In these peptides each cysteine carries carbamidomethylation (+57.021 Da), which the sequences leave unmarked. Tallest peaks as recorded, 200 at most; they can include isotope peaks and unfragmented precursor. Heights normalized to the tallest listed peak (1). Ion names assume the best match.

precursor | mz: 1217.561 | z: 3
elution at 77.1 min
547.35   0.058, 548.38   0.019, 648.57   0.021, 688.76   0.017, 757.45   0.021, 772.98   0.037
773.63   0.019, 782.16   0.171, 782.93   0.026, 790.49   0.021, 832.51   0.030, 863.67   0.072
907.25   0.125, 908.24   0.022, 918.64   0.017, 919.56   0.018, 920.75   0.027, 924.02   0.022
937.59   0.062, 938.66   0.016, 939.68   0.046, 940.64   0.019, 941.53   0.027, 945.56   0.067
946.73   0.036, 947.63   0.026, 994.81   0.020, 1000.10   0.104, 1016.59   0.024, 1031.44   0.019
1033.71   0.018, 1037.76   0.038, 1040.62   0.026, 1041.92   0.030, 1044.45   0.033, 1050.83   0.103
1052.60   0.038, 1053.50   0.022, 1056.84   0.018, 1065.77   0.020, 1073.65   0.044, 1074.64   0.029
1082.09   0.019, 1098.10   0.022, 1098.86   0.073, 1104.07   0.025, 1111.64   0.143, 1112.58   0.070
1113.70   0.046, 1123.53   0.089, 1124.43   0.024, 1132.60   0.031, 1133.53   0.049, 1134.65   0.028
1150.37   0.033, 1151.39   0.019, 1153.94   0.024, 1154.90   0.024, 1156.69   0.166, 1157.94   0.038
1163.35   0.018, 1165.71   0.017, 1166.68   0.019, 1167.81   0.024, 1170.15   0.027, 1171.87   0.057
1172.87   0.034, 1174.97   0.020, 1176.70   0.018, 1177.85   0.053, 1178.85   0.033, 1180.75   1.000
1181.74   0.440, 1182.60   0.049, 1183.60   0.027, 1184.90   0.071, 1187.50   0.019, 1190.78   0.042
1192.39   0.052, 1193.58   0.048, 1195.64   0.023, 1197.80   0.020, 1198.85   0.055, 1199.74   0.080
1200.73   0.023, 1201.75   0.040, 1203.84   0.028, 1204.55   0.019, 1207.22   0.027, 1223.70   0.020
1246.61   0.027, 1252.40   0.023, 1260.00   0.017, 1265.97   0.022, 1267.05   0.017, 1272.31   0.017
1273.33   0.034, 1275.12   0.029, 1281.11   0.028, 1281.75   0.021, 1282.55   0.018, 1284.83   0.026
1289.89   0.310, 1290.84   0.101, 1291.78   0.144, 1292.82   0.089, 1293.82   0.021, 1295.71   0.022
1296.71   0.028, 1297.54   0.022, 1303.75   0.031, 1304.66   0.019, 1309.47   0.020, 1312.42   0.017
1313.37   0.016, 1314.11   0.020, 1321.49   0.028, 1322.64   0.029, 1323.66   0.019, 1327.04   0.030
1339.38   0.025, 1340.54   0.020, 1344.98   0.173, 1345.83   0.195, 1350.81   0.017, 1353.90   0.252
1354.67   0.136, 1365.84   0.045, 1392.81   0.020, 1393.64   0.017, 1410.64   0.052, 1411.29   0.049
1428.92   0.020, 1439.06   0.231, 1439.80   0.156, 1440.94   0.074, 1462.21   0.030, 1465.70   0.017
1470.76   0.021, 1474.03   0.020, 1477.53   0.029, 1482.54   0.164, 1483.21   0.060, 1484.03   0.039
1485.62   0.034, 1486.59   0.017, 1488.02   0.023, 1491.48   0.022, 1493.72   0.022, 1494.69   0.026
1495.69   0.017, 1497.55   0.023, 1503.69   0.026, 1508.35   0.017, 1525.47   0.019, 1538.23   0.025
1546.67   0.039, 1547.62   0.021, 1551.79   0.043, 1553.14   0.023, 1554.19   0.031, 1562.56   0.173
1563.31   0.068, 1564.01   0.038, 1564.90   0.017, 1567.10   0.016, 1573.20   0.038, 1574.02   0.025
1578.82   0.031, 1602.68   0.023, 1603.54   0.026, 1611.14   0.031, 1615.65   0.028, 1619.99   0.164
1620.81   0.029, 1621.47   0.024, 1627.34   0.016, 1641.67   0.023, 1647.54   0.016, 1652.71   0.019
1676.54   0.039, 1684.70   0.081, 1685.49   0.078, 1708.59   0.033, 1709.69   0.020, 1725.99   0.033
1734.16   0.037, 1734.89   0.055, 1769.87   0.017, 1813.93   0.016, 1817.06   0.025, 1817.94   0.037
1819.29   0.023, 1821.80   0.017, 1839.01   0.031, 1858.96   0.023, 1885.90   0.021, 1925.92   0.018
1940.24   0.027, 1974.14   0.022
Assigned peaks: 547.35 -> y5, 548.38 -> y5 13C, 782.16 -> y14^2, 790.49 -> y7, 832.51 -> b8, 907.25 -> y16^2, 937.59 -> y8, 938.66 -> y8 13C, 945.56 -> b9, 946.73 -> b9 13C, 1000.10 -> y17^2, 1050.83 -> y18^2, 1052.60 -> y9, 1053.50 -> y9 13C, 1073.65 -> b10, 1074.64 -> b10 13C, 1156.69 -> y30^3, 1180.75 -> y10 or y20^2, 1289.89 -> y22^2, 1291.78 -> b12, 1292.82 -> b12 13C, 1295.71 -> y11, 1344.98 -> y23-H2O^2, 1353.90 -> y23^2, 1439.06 -> y25^2, 1482.54 -> y26^2, 1551.79 -> b14, 1562.56 -> y27^2, 1619.99 -> y28^2, 1684.70 -> y29^2, 1725.99 -> y15, 1839.01 -> b16
Best match: AIVEDCSGIQFAPYTWSYPGIDKDFQDSGLDR
Assignment confidence: very high, 99%
PTMs: only the fixed ones | Elemental formula: C163H236N40O54S | Theoretical neutral mass: 3649.6671 Da | Bond coverage: 20 of 31 | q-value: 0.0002 | Observed mass: 3649.661 Da | Order not fixed by the main ion series: A1-I2, F11-A12, P13-Y14, P19-I21, D22-K23, Q26-D27, S28-R32

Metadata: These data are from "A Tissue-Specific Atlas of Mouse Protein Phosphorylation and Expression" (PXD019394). The sample is from Mus musculus. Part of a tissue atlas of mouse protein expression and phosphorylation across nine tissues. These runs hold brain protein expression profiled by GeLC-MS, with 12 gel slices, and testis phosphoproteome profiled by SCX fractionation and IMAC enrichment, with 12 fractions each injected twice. Sample details: run type: fraction series; material: brain; extract: whole proteome, in-gel tryptic digest; fraction: 9. The peptides come from proteins digested with trypsin. Tandem mass spectra were obtained on LTQ Orbitrap by means of CID fragmentation. Low-resolution MS/MS; allow 0.5 m/z on fragment masses.